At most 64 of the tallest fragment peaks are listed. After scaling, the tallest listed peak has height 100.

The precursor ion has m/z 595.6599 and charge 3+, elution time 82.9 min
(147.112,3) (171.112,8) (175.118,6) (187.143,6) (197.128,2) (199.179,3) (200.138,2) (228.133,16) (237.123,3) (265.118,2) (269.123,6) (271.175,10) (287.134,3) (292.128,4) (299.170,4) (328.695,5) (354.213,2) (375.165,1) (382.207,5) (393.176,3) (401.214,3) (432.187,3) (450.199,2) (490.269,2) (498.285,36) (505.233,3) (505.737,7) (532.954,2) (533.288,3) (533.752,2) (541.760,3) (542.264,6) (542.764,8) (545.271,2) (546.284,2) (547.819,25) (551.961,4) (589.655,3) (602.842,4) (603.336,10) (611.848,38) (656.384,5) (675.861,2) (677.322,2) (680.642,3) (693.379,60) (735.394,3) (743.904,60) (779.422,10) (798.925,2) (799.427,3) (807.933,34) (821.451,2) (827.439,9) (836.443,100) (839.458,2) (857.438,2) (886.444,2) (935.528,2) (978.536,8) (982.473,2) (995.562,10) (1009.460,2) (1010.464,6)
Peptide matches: {"IGGATYQVPIEVRPER": "99%"}
Modified residues: none; Chemical formula: C79H129N23O24; Monoisotopic mass: 1783.9581 Da; Error: -0.1 ppm; Intensity explained: 84%; Bonds covered: 11 of 15; Order not fixed by the main ion series: P9-E11, V12-R13, P14-E15
Annotation:
y(15)++	836.443
y(12)++	743.904
y(11)++	693.379
y(10)++	611.848
y(8)++	498.285
y(14)++	807.933
y(9)++	547.819
b(3)	228.133
y(8)	995.562
y(13)++	779.422
y(10)-NH3++	603.336
a(4)	271.175
y(15)-H2O++	827.439
b(2)	171.112
y(8)-NH3	978.536
y(1)	175.118
y(5)++	328.695
y(5)	656.384
b(5)-H2O	382.207
b(4)	299.170
YQ internal	292.128
y(10)-H2O++	602.842
TY-CO internal	237.123
y(12)-NH3++	735.394
y(2)-NH3	287.134
y(14)-H2O++ isotope	799.427
precursor-H2O+++	589.655
y(3)	401.214
TYQ internal	393.176
b(6)-H2O	545.271
y(14)-H2O++	798.925
VP internal	197.128
a(3)	200.138
TY internal	265.118
TYQ-H2O internal	375.165

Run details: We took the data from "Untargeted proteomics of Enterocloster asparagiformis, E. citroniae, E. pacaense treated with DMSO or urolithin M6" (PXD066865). Sample conditions: material: cell lysate; treatment: vehicle (DMSO); time: 4 h. The sample was digested using trypsin. What were the spectra measured on? Orbitrap Fusion.